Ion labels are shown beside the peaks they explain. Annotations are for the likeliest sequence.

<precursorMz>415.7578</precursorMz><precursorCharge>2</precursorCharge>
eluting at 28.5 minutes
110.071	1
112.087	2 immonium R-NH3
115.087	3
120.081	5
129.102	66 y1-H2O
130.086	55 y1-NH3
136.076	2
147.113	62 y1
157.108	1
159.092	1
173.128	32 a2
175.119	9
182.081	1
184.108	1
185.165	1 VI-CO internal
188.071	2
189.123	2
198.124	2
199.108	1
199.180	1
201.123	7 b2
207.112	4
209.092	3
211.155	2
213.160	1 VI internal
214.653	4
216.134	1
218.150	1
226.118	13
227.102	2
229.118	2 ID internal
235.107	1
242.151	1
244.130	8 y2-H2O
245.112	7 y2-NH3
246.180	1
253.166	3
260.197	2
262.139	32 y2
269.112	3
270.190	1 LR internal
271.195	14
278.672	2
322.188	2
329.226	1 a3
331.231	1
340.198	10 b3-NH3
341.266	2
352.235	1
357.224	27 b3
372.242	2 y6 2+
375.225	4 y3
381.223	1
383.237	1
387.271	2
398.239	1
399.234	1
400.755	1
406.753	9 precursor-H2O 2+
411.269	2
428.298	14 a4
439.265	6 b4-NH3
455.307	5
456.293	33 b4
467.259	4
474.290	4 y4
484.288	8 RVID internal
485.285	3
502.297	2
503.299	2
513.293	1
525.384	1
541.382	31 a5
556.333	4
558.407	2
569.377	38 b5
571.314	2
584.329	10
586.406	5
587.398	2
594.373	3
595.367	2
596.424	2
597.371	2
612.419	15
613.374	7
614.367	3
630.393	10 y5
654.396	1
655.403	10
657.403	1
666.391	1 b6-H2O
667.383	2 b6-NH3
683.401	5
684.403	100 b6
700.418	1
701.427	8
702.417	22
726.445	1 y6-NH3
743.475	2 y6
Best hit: SLRVIDK (very high)
Calculated mass: 829.5022 Da
Precursor error: -1.3 ppm
Share of listed intensity explained: 71%
Cleavages seen: 6 of 6
Observed mass: 829.501 Da
Order not shown by the fragments: none

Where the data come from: Conditions of this sample: run type: standard. Ion dissociation was performed by HCD. The sample consists of synthetic peptides.